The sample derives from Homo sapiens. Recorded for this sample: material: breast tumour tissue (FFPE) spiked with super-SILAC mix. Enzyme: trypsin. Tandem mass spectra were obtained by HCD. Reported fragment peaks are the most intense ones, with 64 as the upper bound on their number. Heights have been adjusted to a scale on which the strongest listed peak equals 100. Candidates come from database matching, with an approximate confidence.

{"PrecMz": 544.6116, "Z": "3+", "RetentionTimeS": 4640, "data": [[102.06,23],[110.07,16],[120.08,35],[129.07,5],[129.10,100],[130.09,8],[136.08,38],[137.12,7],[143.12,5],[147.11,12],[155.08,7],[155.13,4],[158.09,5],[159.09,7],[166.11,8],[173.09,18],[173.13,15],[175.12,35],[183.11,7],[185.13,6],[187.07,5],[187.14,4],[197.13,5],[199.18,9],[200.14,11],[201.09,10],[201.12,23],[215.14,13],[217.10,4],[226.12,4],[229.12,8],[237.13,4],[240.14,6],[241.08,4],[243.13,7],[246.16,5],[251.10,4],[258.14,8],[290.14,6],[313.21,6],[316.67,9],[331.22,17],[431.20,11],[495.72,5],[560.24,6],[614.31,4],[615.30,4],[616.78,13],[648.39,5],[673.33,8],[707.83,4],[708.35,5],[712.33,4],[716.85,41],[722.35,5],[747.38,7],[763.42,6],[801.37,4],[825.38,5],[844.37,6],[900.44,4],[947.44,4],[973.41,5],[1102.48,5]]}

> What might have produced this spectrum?
AKSLIEEGGDWDRR (99%)

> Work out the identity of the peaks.
ion	m/z
y12++	716.85
y1	175.12
immonium E	102.06
y2	331.22
y10++	616.78
y7++	431.20
b2	200.14
y4++	316.67
y11++	673.33
y2++	166.11
immonium W	159.09
b2-NH3	183.11
y9++	560.24
y2-H2O	313.21
y7-NH3	844.37
y8++	495.72
y1-NH3	158.09
y8-NH3	973.41
y4-NH3	615.30
y4-H2O	614.31
y12-H2O++	707.83